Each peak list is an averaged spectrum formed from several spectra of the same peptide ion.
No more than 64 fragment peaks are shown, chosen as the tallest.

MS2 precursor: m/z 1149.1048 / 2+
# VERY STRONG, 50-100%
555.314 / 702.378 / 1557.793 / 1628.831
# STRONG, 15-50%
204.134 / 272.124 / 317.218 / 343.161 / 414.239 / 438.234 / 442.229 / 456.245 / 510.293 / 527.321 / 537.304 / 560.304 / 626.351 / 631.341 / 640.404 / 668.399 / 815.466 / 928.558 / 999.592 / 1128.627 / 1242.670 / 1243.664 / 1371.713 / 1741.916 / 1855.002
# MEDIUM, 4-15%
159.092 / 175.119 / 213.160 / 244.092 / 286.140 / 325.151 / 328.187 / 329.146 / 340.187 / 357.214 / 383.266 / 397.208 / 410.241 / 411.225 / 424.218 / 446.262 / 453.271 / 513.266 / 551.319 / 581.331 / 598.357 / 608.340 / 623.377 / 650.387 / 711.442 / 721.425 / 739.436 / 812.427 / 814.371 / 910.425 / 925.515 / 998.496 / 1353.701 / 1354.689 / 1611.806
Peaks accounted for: y_2+ +GK (204.134), y_3+ +L (317.218), y_4+ +E (446.262), y_5+ +N (560.304), y_6+ +A (631.341), y_7+ +A (702.378), y_8+ +L (815.466), y_10+ +AL (999.592), y_11+ +E (1128.627), y_12+ +N(deam) (1243.664), b_4+ (343.161), b_5+ +V (442.229), b_6+ +L (555.314), b_7+ +I (668.399), b_8+ +A (739.436), b_9+ +W (925.515), y_13-H2O+ (1354.689), y_15-H2O+ (1611.806), b_4-H2O+ (325.151), b_5-H2O+ (424.218), b_6-H2O+ (537.304), b_7-H2O+ (650.387), b_8-H2O+ (721.425), a_5+ (414.239), a_6+ (527.321), a_7+ (640.404), a_8+ (711.442), int(VL) (213.160), int(NE) (244.092), int(GDV) (272.124), int(IGD) (286.140), int(DVL) (328.187), immonium W (159.092)
Candidates:
- GIGDVLIAWEN(deam)EALLAANELGK (high)
Modified residues: deamidation on N11
Formula: C103H165N25O34
Theoretical neutral mass: 2296.1951 Da
Explained intensity: 53%
Protein match: Sulfate-binding protein (sbp, P0AG78)
Residues: 203-224
Taxon: Escherichia coli
Residues whose order the peaks leave open: G1-D4, A13-L14, G21-K22

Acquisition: Sample organism: Escherichia coli. Frag. method: HCD.